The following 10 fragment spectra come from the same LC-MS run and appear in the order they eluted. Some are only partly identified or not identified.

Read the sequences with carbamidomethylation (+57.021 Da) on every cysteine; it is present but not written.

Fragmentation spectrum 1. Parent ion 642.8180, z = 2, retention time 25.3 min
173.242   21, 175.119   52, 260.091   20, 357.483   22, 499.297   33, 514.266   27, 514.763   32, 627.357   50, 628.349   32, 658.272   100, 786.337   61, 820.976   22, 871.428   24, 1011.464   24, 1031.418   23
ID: AADREDQPQVR
Confidence: 0.99
Also possible: none in contention
Precursor mass error: -0.3 ppm
Protein's organism: Cupriavidus metallidurans
Termini: one end was not made by the enzyme
Identified fragments: 175.119 -> y1 | 499.297 -> y4 | 514.266 -> y8^2+ | 514.763 -> y8^2+ isotope | 627.357 -> y5 | 658.272 -> b6 | 786.337 -> b7 | 871.428 -> y7

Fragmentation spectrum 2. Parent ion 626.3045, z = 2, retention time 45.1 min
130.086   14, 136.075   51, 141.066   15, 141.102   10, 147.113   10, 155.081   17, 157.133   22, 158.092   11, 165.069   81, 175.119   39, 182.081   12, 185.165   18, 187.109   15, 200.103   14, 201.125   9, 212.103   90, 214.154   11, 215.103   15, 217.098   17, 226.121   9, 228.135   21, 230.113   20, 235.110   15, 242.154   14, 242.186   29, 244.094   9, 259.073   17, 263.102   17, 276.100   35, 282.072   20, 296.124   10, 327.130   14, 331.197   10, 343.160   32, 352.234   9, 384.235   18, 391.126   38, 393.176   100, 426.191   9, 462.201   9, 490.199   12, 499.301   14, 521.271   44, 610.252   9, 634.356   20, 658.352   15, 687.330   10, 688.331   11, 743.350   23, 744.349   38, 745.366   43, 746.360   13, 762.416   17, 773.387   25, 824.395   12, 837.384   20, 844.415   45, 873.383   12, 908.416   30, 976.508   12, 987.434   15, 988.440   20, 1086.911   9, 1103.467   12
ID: M(ox)QDVQLKPGGY
Confidence: 0.99
Also possible: none in contention
Precursor mass error: -1.7 ppm
Protein's organism: Cupriavidus metallidurans
Termini: one end was not made by the enzyme
Identified fragments: 136.075 -> imm Y | 182.081 -> y1 | 212.103 -> b2-64 | 259.073 -> b2-17 | 276.100 -> b2 | 296.124 -> y3 | 327.130 -> b3-64 | 343.160 -> internal QDV | 391.126 -> b3 | 393.176 -> y4 | 462.201 -> a4 | 490.199 -> b4 | 521.271 -> y5 | 634.356 -> y6 | 762.416 -> y7 | 976.508 -> y9

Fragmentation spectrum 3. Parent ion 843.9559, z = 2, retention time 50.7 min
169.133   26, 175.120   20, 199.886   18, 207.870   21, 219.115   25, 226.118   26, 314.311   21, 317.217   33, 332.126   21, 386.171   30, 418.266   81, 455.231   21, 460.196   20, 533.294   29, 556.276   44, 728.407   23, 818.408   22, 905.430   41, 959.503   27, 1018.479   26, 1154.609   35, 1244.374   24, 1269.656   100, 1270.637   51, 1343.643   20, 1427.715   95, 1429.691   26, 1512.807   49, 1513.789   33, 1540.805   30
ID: GSVQTVRPLTN(deam)DTGIK
Confidence: 0.90
Also possible: none in contention
Precursor mass error: +1.4 ppm
Protein's organism: Cupriavidus metallidurans
Identified fragments: 226.118 -> b3-18 | 317.217 -> y3 | 418.266 -> y4 | 455.231 -> b5-18 | 533.294 -> y5 | 728.407 -> b7 | 959.503 -> y9 | 1154.609 -> b11 | 1269.656 -> b12 | 1427.715 -> b14 | 1512.807 -> a15 | 1540.805 -> b15

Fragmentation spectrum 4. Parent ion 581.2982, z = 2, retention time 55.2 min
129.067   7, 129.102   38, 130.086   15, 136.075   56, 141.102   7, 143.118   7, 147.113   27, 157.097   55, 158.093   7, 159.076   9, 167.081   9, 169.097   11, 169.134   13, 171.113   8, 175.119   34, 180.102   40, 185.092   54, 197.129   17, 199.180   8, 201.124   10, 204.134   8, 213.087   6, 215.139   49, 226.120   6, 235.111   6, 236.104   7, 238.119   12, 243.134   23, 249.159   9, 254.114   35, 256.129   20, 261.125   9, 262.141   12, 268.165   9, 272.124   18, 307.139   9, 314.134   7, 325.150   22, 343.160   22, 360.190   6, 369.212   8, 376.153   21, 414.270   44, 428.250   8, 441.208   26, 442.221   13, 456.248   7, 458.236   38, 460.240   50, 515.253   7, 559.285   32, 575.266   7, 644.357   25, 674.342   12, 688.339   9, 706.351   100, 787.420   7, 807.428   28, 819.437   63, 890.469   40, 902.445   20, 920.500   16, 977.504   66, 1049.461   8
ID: SPSALFTPGER
Confidence: 0.99
Also possible: none in contention
Precursor mass error: -0.6 ppm
Protein's organism: Cupriavidus metallidurans
Termini: one end was not made by the enzyme
Identified fragments: 157.097 -> a2 | 158.093 -> y1-17 | 159.076 -> internal SA | 167.081 -> b2-18 | 175.119 -> y1 | 185.092 -> b2 | 238.119 -> internal PSA-18 | 254.114 -> b3-18 | 256.129 -> internal PSA | 272.124 -> b3 | 325.150 -> b4-18 | 343.160 -> b4 | 369.212 -> internal PSAL | 428.250 -> a5 | 441.208 -> y4-17 | 456.248 -> b5 | 458.236 -> y4 | 559.285 -> y5 | 688.339 -> y6-18 | 706.351 -> y6 | 819.437 -> y7 | 890.469 -> y8 | 977.504 -> y9

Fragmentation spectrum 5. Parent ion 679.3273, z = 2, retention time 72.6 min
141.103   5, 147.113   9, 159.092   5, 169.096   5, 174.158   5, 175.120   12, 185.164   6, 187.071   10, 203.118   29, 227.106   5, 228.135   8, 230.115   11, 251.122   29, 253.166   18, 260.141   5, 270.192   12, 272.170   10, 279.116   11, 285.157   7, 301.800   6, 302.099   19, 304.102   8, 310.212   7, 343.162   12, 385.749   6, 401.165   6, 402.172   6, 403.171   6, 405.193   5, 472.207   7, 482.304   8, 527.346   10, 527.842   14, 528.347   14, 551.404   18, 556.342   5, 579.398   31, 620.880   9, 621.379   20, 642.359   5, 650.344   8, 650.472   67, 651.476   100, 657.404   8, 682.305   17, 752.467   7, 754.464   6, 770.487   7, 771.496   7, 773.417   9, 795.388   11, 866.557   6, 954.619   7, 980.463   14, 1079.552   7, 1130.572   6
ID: FMVGQIGGYEEK
Confidence: 0.90
Also possible: none in contention
Precursor mass error: +1.2 ppm
Protein's organism: Cupriavidus metallidurans
Termini: one end was not made by the enzyme
Identified fragments: 147.113 -> y1 | 251.122 -> a2 | 279.116 -> b2 | 405.193 -> y3 | 682.305 -> y6 | 795.388 -> y7 | 980.463 -> y9

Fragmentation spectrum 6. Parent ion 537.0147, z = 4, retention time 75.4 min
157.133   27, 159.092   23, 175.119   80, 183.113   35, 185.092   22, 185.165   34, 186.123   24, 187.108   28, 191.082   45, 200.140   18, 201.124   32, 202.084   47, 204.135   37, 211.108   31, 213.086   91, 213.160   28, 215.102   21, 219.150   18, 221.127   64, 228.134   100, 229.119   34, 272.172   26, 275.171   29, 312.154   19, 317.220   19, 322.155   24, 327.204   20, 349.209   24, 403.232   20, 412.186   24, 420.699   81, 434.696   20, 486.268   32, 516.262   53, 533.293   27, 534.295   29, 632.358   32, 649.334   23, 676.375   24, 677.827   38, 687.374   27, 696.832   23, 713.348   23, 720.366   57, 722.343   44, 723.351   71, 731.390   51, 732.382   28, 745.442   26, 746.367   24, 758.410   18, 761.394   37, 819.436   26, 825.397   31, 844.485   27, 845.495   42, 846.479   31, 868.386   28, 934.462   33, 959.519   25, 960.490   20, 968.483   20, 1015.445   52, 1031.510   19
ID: KGDGT(-h2o)YTYFVPDVAYHTTK
Confidence: 0.35
Also possible: KGDGTYT(-h2o)YFVPDVAYHTTK 0.25; KGD(-h2o)GTYTYFVPDVAYHTTK 0.25
Protein's organism: Cupriavidus metallidurans
Identified fragments, taking the likeliest candidate: 186.123 -> b2 | 312.154 -> y8^3+ | 349.209 -> y3 | 434.696 -> b8^2+ | 486.268 -> y4 | 516.262 -> y9^2+ | 649.334 -> y5 | 713.348 -> b13^2+ | 720.366 -> y6 | 819.436 -> y7 | 868.386 -> b8 | 934.462 -> y8 | 1015.445 -> b9 | 1031.510 -> y9

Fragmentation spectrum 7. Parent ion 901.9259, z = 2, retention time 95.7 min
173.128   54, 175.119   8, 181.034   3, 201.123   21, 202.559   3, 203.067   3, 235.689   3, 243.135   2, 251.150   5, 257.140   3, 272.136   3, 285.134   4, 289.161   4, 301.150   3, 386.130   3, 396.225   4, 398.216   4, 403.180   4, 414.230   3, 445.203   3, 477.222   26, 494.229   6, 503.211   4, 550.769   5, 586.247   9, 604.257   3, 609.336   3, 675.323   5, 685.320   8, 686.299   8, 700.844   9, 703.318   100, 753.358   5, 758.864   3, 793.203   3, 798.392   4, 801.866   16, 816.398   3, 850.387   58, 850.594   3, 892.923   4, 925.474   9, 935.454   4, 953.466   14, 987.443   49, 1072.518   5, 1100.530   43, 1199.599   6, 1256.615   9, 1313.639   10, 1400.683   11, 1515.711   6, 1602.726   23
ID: TVSDSGGVLHFPEGMNR
Confidence: 0.99
Also possible: none in contention
Precursor mass error: -2.5 ppm
Protein's organism: Cupriavidus metallidurans
Termini: one end was not made by the enzyme
Identified fragments: 173.128 -> a2 | 175.119 -> y1 | 201.123 -> b2 | 203.067 -> internal SD | 251.150 -> internal LH | 257.140 -> internal HF-28 | 272.136 -> y2-17 | 285.134 -> internal HF | 289.161 -> y2 | 301.150 -> internal SGGV | 398.216 -> internal LHF | 403.180 -> b4 | 477.222 -> y4 | 494.229 -> y8^2+ | 550.769 -> b11^2+ | 586.247 -> b7-18 | 604.257 -> b7 | 685.320 -> b8-18 | 686.299 -> y6-17 | 700.844 -> y13^2+ | 703.318 -> b8 | 798.392 -> b9-18 | 801.866 -> y15^2+ | 816.398 -> b9 | 850.387 -> y7 | 892.923 -> parent-18^2+ | 925.474 -> a10 | 935.454 -> b10-18 | 953.466 -> b10 | 987.443 -> y8 | 1100.530 -> b11 | 1199.599 -> y10 | 1256.615 -> y11 | 1313.639 -> y12 | 1400.683 -> y13 | 1515.711 -> y14 | 1602.726 -> y15

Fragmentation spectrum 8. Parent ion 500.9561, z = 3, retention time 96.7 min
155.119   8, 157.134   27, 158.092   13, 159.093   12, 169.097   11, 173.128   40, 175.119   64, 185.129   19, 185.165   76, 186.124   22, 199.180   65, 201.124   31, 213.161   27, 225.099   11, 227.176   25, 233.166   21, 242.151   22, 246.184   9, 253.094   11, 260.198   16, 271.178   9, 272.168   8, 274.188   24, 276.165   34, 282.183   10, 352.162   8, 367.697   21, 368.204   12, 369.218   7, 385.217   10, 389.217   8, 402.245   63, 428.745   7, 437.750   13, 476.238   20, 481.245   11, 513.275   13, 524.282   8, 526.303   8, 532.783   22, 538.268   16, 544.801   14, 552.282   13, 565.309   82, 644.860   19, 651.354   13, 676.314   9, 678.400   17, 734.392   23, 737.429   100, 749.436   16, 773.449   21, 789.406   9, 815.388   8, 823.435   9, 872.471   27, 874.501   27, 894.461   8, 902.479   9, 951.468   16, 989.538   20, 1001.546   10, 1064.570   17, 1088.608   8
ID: VLSIVDHPALD(-h2o)AIR
Confidence: 0.35
Also possible: none in contention
Identified fragments: 158.092 -> y1-17 | 175.119 -> y1 | 185.165 -> a2 | 213.161 -> b2 | 271.178 -> y2-17 | 276.165 -> y5-18^2+ | 282.183 -> b3-18 | 352.162 -> internal VDH | 369.218 -> y7^2+ | 428.745 -> y8-18^2+ | 437.750 -> y8^2+ | 544.801 -> y10^2+ | 644.860 -> y12^2+ | 737.429 -> y7 | 874.501 -> y8

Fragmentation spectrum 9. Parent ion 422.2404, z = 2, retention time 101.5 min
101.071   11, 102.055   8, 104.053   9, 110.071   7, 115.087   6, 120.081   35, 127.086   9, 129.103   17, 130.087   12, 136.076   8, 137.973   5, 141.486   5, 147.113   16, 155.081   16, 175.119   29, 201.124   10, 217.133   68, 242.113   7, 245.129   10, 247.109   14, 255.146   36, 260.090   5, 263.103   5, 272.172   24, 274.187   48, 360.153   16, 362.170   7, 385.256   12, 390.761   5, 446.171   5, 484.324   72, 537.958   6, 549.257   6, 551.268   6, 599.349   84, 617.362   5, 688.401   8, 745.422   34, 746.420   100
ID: PFDVIPR
Confidence: 0.99
Also possible: none in contention
Precursor mass error: +1.4 ppm
Protein's organism: Cupriavidus metallidurans
Termini: one end was not made by the enzyme
Identified fragments: 120.081 -> imm F | 175.119 -> y1 | 217.133 -> a2 | 245.129 -> b2 | 255.146 -> y2-17 | 263.103 -> internal FD | 272.172 -> y2 | 360.153 -> b3 | 362.170 -> internal FDV | 385.256 -> y3 | 484.324 -> y4 | 599.349 -> y5 | 746.420 -> y6

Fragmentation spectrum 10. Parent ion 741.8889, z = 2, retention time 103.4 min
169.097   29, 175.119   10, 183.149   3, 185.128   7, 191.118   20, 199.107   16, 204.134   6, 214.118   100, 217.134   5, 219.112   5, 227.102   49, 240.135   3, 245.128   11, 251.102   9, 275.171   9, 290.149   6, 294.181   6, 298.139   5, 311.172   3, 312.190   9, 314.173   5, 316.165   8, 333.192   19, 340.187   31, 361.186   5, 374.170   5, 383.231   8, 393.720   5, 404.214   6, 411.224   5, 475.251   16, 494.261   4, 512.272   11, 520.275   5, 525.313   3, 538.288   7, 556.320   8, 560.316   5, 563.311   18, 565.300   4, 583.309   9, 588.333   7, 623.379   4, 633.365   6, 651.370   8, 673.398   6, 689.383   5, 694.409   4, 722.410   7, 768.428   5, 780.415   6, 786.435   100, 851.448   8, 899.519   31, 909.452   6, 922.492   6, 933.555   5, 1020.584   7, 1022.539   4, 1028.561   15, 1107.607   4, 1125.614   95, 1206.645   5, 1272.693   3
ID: IAEFLESHPAVNR
Confidence: 0.80
Also possible: none in contention
Identified fragments: 175.119 -> y1 | 185.128 -> b2 | 314.173 -> b3 | 556.320 -> y5 | 780.415 -> y7 | 909.452 -> y8 | 1022.539 -> y9

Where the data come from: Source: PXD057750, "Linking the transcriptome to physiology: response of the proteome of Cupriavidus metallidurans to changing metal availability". organism=Cupriavidus metallidurans CH34. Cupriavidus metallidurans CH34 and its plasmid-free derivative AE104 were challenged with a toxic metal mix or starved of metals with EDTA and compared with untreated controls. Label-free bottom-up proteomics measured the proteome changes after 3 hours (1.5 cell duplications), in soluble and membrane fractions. Sample details: medium: Tris-buffered mineral salt medium with sodium gluconate. Proteins were proteolysed with trypsin. Instrument used: Orbitrap Exploris 480. Fragmentation used: HCD.